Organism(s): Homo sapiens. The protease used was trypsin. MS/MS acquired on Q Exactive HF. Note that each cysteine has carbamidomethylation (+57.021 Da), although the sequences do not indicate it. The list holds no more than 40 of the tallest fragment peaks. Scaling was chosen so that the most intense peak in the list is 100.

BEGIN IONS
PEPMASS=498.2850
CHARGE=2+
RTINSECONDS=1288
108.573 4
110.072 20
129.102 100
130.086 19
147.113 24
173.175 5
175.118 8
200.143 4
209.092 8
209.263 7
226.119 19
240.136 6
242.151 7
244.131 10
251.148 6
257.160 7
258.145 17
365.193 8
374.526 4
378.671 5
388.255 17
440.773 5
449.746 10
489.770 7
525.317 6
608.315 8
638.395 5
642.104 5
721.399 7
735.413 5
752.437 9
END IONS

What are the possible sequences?
DKNLHLQK
How sure: near certain

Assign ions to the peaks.
Imm-H 110.072
y1-H2O 129.102
y1-NH3 130.086
y1 147.113
b2-H2O 226.119
internal LQ 242.151
b2 244.131
internal LH 251.148
y2-H2O 257.160
y2-NH3 258.145
internal NLH 365.193
y3 388.255
y7(2+) 440.773
p-NH3(2+) 489.770
y4 525.317
b5 608.315
y5 638.395
b6 721.399
y6-NH3 735.413
y6 752.437

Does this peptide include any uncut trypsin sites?
No cut occurred after K2, so the count is 1.

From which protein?
Rootletin (CROCC, Q5TZA2), residues 1747 to 1754.

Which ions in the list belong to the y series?
y1, y3, y4, y5, y6 and y7.

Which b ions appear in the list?
b2, b5 and b6.